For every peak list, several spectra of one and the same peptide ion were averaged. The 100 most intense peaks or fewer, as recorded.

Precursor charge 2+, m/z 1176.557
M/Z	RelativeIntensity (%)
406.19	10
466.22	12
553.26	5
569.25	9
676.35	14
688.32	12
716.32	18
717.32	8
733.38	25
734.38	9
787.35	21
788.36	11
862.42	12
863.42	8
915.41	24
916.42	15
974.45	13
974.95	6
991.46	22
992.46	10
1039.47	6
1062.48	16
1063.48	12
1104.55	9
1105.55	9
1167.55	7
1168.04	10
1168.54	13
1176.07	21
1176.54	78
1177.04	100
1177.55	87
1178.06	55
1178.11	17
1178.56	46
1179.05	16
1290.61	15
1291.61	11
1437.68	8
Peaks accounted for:
406.19  b(3)
466.22  y(4)
569.25  b(4)
676.35  y(6)
688.32  a(5)
716.32  b(5)
717.32  b(5) M+1
733.38  y(7)
734.38  y(7) M+1
787.35  b(6)
788.36  b(6) M+1
862.42  y(8)
863.42  y(8) M+1
915.41  b(7)
916.42  b(7) M+1
991.46  y(9)
992.46  y(9) M+1
1062.48  b(8)
1063.48  b(8) M+1
1104.55  y(10)
1105.55  y(10) M+1
1167.55  p-H2O 2+
1168.04  p-H2O 2+ M+1
1168.54  p-H2O 2+ M+2
1176.54  p 2+
1177.04  p 2+ M+1
1177.55  p 2+ M+2
1178.06  p 2+ M+3
1290.61  y(12)
1291.61  y(12) M+1
1437.68  y(13)
Sequences that fit:
- LYEYFAQFGEIEEGPLGFDK | 0.99
Molecular formula: C112H154N22O34
Intensity explained: 84%
Backbone bonds with an ion: 12 of 19

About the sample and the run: Organism(s): Zea mays. The peptide ions were fragmented by CID.